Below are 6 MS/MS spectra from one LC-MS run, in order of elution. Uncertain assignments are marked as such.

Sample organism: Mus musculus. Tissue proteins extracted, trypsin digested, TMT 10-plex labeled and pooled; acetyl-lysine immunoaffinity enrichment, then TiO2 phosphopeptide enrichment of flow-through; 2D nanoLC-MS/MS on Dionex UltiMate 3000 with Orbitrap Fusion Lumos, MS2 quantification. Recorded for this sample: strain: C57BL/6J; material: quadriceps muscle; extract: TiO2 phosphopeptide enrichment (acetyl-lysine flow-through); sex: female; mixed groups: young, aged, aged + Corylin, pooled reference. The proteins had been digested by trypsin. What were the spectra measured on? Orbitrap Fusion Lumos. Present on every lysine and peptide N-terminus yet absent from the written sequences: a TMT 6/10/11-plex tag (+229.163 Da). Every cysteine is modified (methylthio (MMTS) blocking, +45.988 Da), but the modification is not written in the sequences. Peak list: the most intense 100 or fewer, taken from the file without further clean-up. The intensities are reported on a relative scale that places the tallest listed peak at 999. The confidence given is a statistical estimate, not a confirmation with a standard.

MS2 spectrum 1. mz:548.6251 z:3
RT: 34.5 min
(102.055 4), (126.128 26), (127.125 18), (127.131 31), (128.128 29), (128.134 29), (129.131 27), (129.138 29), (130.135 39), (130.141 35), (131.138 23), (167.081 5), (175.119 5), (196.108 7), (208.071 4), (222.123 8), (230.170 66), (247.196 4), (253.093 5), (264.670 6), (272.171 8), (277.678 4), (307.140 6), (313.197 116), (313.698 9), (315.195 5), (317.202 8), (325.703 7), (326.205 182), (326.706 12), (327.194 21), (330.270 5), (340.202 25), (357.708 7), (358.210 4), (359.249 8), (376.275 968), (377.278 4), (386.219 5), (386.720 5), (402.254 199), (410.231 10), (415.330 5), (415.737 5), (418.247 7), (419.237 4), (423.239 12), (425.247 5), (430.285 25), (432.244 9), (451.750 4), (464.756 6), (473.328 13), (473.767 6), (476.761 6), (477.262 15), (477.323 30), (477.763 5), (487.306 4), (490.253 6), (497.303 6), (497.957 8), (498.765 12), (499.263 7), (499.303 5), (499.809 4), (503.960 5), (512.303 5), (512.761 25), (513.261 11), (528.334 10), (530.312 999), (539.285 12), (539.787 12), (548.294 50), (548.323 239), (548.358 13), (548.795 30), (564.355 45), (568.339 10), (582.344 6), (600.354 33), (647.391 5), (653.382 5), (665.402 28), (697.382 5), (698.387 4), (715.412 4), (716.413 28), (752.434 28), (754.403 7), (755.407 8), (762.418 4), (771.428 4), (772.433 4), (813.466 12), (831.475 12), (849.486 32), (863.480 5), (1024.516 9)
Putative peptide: SITS(ph)PPSTSTK
Assignment confidence: 85%
Other contenders: SIT(ph)SPPSTSTK (confidence 10%)
Localization is not certain.
Organism: Mus musculus
Precursor neutral mass: 1642.853 Da
Marked peaks (first sequence):
- 126.128: tag reporter
- 127.125: tag reporter
- 127.131: tag reporter
- 128.128: tag reporter
- 128.134: tag reporter
- 129.131: tag reporter
- 129.138: tag reporter
- 130.135: tag reporter
- 130.141: tag reporter
- 131.138: tag reporter
- 230.170: tag ion
- 317.202: b1
- 359.249: y1-17
- 376.275: y1
- 377.278: y1+i
- 425.247: y6^2
- 430.285: b2
- 477.323: y2
- 564.355: y3
- 600.354: b4-98
- 647.391: y4-18
- 665.402: y4
- 752.434: y5
- 831.475: y6-18
- 849.486: y6

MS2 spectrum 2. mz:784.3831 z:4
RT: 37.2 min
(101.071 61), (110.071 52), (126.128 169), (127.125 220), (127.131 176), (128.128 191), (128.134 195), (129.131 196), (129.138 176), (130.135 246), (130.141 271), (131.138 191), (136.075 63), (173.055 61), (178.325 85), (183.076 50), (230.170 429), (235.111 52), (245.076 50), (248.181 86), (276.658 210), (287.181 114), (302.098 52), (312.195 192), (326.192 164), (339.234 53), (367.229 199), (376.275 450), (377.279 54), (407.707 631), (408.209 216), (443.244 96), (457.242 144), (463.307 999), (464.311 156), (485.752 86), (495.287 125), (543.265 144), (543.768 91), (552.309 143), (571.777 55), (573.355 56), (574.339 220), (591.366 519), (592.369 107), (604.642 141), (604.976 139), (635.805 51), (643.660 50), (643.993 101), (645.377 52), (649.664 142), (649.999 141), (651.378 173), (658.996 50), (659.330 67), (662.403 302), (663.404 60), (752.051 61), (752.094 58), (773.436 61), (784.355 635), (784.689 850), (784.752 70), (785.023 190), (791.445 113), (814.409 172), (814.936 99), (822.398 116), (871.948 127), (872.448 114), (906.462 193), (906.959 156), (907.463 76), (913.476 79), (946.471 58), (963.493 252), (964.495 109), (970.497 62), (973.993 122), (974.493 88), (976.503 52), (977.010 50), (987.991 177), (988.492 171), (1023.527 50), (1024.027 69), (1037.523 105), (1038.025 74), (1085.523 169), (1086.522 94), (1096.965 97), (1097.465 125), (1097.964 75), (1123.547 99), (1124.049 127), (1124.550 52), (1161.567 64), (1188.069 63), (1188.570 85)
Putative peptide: HQGVM(ox)VGMGQKDS(ph)YVGDEAQSK
Assignment confidence: 98%
Precursor neutral mass: 3133.503 Da
Marked peaks:
- 101.071: Q immonium
- 110.071: H immonium
- 126.128: tag reporter
- 127.125: tag reporter
- 127.131: tag reporter
- 128.128: tag reporter
- 128.134: tag reporter
- 129.131: tag reporter
- 129.138: tag reporter
- 130.135: tag reporter
- 130.141: tag reporter
- 131.138: tag reporter
- 136.075: Y immonium
- 173.055: internal-GD
- 230.170: tag ion
- 245.076: internal-DE
- 276.658: b3^2
- 287.181: y3-18^2
- 302.098: internal-GDE
- 326.192: b4^2
- 339.234: a1
- 367.229: b1
- 376.275: y1
- 377.279: y1+i
- 463.307: y2
- 464.311: y2+i
- 495.287: b2
- 552.309: b3
- 573.355: y3-18
- 574.339: y3-17
- 591.366: y3
- 592.369: y3+i
- 645.377: y4-17
- 651.378: b4
- 662.403: y4
- 663.404: y4+i
- 773.436: y5-18
- 791.445: y5
- 946.471: y7-17
- 963.493: y7
- 964.495: y7+i
- 976.503: y14-98^2
- 977.010: y14-98^2+i
- 987.991: b14-98^2
- 988.492: b14-98^2+i
- 1123.547: b17-98^2
- 1124.049: b17-98^2+i
- 1124.550: b17-98^2+2i
- 1188.069: b18-98^2
- 1188.570: b18-98^2+i

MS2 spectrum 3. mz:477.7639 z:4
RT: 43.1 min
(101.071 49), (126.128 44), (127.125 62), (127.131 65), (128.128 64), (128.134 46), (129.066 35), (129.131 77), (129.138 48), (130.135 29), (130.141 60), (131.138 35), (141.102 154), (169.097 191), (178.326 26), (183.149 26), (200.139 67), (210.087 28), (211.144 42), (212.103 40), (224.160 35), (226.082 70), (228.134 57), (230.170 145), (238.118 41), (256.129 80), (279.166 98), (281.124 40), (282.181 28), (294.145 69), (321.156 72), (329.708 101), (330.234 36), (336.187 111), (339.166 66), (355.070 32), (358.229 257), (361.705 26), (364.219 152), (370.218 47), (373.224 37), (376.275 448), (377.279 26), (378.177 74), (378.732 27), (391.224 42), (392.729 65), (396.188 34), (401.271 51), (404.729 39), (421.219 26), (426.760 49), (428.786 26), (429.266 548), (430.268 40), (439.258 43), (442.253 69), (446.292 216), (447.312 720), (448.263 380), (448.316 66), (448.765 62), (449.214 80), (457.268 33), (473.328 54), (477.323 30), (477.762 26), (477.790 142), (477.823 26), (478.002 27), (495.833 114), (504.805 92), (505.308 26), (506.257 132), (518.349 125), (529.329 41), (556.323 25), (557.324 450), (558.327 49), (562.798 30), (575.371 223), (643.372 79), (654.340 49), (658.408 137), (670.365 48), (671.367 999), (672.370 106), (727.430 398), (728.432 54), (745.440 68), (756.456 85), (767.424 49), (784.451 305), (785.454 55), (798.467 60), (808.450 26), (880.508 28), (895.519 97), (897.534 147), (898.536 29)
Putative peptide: GAAQNIIPAST(ph)GAAK
Assignment confidence: 95%
Other contenders: GAAQNIIPAS(ph)TGAAK (confidence 5%)
Localization is not certain.
Precursor neutral mass: 1907.026 Da
Marked peaks (first sequence):
- 101.071: Q immonium
- 126.128: tag reporter
- 127.125: tag reporter
- 127.131: tag reporter
- 128.128: tag reporter
- 128.134: tag reporter
- 129.066: internal-GA
- 129.131: tag reporter
- 129.138: tag reporter
- 130.135: tag reporter
- 130.141: tag reporter
- 131.138: tag reporter
- 141.102: internal-PA-28
- 169.097: internal-PA
- 183.149: internal-IP-28
- 200.139: internal-NI-28
- 211.144: internal-IP
- 224.160: y2^2
- 228.134: internal-NI
- 230.170: tag ion
- 238.118: internal-PAS-18
- 256.129: internal-PAS
- 282.181: internal-IPA
- 329.708: y5-98^2
- 330.234: a2
- 358.229: b2
- 373.224: y6-98^2
- 376.275: y1
- 377.279: y1+i
- 401.271: a3
- 429.266: b3
- 430.268: b3+i
- 447.312: y2
- 448.316: y2+i
- 449.214: y7-17^2
- 457.268: y8-98^2
- 477.762: p^4
- 506.257: y8^2
- 518.349: y3
- 529.329: a4
- 557.324: b4
- 558.327: b4+i
- 562.798: y9^2
- 575.371: y4
- 643.372: a5
- 654.340: b5-17
- 658.408: y5-98
- 671.367: b5
- 672.370: b5+i
- 745.440: y6-98
- 756.456: a6
- 767.424: b6-17
- 784.451: b6
- 785.454: b6+i
- 880.508: b7-17
- 897.534: b7
- 898.536: b7+i

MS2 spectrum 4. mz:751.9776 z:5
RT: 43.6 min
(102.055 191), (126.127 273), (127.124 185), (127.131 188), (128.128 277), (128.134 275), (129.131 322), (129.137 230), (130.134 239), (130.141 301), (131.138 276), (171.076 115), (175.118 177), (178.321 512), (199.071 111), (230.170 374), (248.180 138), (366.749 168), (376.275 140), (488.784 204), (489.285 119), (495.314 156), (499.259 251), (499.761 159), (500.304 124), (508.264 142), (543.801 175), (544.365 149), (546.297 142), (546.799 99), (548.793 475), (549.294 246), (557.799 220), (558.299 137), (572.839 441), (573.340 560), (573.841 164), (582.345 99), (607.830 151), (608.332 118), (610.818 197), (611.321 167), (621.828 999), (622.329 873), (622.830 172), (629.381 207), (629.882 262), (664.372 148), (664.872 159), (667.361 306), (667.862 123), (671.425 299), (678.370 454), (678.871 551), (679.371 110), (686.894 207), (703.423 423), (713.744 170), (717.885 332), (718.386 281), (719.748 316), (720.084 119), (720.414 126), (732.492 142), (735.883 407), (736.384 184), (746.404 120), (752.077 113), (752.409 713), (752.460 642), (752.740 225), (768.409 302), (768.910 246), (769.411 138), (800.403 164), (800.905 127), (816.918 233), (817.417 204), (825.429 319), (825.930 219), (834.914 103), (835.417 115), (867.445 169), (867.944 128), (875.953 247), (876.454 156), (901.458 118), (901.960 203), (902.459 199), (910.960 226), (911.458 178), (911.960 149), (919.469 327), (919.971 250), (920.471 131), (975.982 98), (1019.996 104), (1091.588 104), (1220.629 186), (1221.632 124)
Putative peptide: KSS(ph)SSVQLMESSESTNTTIEDEDTKVR
Assignment confidence: 50%
Other contenders: KS(ph)SSSVQLMESSESTNTTIEDEDTKVR (confidence 40%)
Localization is not certain.
Organism: Mus musculus
Precursor neutral mass: 3754.852 Da
Marked peaks (first sequence):
- 102.055: E immonium
- 126.127: tag reporter
- 127.124: tag reporter
- 127.131: tag reporter
- 128.128: tag reporter
- 128.134: tag reporter
- 129.131: tag reporter
- 129.137: tag reporter
- 130.134: tag reporter
- 130.141: tag reporter
- 131.138: tag reporter
- 175.118: y1
- 230.170: tag ion
- 366.749: y4^2
- 488.784: y6^2
- 489.285: y6^2+i
- 499.259: b5-18^2
- 499.761: b5-18^2+i
- 508.264: b5^2
- 546.297: y7^2
- 546.799: y7^2+i
- 548.793: b6-18^2
- 549.294: b6-18^2+i
- 557.799: b6^2
- 558.299: b6^2+i
- 572.839: b7-98^2
- 573.340: b7-98^2+i
- 573.841: b7-98^2+2i
- 610.818: y8^2
- 611.321: y8^2+i
- 621.828: b7^2
- 622.329: b7^2+i
- 622.830: b7^2+2i
- 629.381: b8-98^2
- 629.882: b8-98^2+i
- 667.361: y9^2
- 667.862: y9^2+i
- 678.370: b8^2
- 678.871: b8^2+i
- 679.371: b8^2+2i
- 717.885: y10^2
- 718.386: y10^2+i
- 732.492: y4
- 768.409: y11^2
- 768.910: y11^2+i
- 769.411: y11^2+2i
- 816.918: y12-17^2
- 817.417: y12-17^2+i
- 825.429: y12^2
- 825.930: y12^2+i
- 867.445: y13-17^2
- 867.944: y13-17^2+i
- 875.953: y13^2
- 876.454: y13^2+i
- 919.469: y14^2
- 919.971: y14^2+i
- 920.471: y14^2+2i
- 1091.588: y7
- 1220.629: y8
- 1221.632: y8+i

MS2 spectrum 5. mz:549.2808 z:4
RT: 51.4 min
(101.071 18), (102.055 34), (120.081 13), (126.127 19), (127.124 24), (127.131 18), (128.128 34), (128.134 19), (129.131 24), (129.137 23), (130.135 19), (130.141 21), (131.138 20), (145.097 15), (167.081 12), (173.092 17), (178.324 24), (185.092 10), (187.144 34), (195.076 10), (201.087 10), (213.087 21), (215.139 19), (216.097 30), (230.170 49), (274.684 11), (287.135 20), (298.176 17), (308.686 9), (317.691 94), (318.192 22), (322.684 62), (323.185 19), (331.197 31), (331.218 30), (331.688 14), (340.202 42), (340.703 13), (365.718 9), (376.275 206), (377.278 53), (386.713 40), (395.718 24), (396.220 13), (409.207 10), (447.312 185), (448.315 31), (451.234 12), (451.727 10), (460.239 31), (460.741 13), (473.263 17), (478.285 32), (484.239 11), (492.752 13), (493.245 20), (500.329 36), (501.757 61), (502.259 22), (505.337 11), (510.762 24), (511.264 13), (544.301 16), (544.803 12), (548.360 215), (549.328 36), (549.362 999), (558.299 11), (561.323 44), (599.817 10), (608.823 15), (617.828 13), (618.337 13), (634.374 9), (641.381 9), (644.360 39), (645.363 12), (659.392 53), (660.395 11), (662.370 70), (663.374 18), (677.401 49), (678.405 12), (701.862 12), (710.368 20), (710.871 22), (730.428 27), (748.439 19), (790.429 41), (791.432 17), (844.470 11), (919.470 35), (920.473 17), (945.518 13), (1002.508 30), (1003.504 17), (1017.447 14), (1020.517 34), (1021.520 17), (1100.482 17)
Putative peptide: TFT(ph)TQETITNAETAK
Assignment confidence: 85%
Other contenders: TFTT(ph)QETITNAETAK (confidence 15%)
Localization is not certain.
Precursor neutral mass: 2193.094 Da
Marked peaks (first sequence):
- 101.071: Q immonium
- 102.055: E immonium
- 120.081: F immonium
- 126.127: tag reporter
- 127.124: tag reporter
- 127.131: tag reporter
- 128.128: tag reporter
- 128.134: tag reporter
- 129.131: tag reporter
- 129.137: tag reporter
- 130.135: tag reporter
- 130.141: tag reporter
- 131.138: tag reporter
- 145.097: internal-TA-28
- 173.092: internal-TA
- 187.144: internal-TI-28
- 201.087: internal-AE
- 215.139: internal-TI
- 216.097: internal-TN
- 230.170: tag ion
- 274.684: y3^2
- 287.135: internal-TNA
- 331.218: b1
- 365.718: y5-18^2
- 376.275: y1
- 377.278: y1+i
- 447.312: y2
- 448.315: y2+i
- 473.263: y7-18^2
- 478.285: b2
- 561.323: b3-98
- 659.392: y4-18
- 660.395: y4-18+i
- 662.370: b4-98
- 663.374: b4-98+i
- 677.401: y4
- 678.405: y4+i
- 730.428: y5-18
- 748.439: y5
- 790.429: b5-98
- 791.432: b5-98+i
- 844.470: y6-18
- 919.470: b6-98
- 920.473: b6-98+i
- 945.518: y7-18
- 1017.447: b6
- 1020.517: b7-98
- 1021.520: b7-98+i
- 1100.482: b7-18

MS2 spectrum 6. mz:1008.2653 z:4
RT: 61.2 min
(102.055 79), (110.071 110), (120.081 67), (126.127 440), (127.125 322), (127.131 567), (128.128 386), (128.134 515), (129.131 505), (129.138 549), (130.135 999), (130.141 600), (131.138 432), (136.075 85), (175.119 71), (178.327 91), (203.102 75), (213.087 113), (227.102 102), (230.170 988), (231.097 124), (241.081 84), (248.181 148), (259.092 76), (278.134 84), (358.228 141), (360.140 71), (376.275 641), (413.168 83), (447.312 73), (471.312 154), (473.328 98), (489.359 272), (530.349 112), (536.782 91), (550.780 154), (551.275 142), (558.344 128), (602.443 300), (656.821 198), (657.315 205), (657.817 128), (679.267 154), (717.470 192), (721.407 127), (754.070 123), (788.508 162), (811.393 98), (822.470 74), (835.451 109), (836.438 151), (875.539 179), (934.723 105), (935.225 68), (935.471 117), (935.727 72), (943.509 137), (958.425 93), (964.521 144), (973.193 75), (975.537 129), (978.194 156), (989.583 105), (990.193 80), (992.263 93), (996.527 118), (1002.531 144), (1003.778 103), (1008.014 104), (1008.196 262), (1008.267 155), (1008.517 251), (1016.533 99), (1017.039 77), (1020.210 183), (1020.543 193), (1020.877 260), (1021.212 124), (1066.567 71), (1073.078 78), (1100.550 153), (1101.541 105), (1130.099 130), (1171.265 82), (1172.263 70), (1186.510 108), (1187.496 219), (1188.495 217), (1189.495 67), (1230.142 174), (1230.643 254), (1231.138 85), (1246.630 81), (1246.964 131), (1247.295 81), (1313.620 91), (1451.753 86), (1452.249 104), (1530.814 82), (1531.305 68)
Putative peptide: QREEQAEPDGTEVADKAAYLTS(ph)LNSADLLK
Assignment confidence: 35%
Other contenders: QREEQAEPDGTEVADKAAYLT(ph)SLNSADLLK (confidence 20%); QREEQAEPDGT(ph)EVADKAAYLTSLNSADLLK (confidence 20%); QREEQAEPDGTEVADKAAY(ph)LTSLNSADLLK (confidence 15%)
Localization is not certain.
Organism: Mus musculus
Precursor neutral mass: 4029.032 Da
Marked peaks (first sequence):
- 102.055: E immonium
- 126.127: tag reporter
- 127.125: tag reporter
- 127.131: tag reporter
- 128.128: tag reporter
- 128.134: tag reporter
- 129.131: tag reporter
- 129.138: tag reporter
- 130.135: tag reporter
- 130.141: tag reporter
- 131.138: tag reporter
- 136.075: Y immonium
- 230.170: tag ion
- 358.228: b1
- 376.275: y1
- 413.168: internal-AEPD
- 489.359: y2
- 550.780: b7^2
- 602.443: y3
- 656.821: b9^2
- 717.470: y4
- 788.508: y5
- 875.539: y6
- 989.583: y7
- 1008.267: p^4
- 1008.517: p^4+i
- 1100.550: b7